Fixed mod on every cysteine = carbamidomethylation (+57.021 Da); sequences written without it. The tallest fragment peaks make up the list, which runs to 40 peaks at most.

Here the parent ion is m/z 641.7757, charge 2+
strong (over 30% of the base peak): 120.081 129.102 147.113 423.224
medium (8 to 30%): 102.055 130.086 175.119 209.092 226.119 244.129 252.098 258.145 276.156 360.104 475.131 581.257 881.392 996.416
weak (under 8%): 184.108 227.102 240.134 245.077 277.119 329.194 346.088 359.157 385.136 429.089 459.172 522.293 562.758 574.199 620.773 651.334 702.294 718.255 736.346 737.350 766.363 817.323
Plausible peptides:
* (+43.01)-DKDDDEVFEK (99%)
Mods: carbamylation on the N-terminus
Chemical formula: C53H79N13O24
Calculated monoisotopic mass: 1281.5361 Da
Error: +0.6 ppm
Explained intensity: 76%
Backbone bonds with an ion: 9 of 9
Peak annotations: 102.055 is immonium E, 120.081 is immonium F, 129.102 is y1-H2O+, 130.086 is y1-NH3+, 147.113 is y1+, 244.129 is internal KD, 245.077 is internal DE, 258.145 is y2-H2O+, 276.156 is y2+, 277.119 is internal FE, 346.088 is internal DDD, 359.157 is internal KDD, 360.104 is internal DDE, 385.136 is b3-NH3+, 423.224 is y3+, 459.172 is internal DDEV, 475.131 is internal DDDE, 522.293 is y4+, 562.758 is y9++, 651.334 is y5+, 766.363 is y6+, 881.392 is y7+, 996.416 is y8+

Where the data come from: organism=Homo sapiens. Recorded for this sample: clinical group: histologically normal; time: adult; material: adrenal gland; extract: basic reversed-phase peptide fractionation; method: basic reversed-phase fractionation, LTQ Orbitrap Velos; fraction: 16. The sample was digested using trypsin. How were the ions fragmented? By HCD.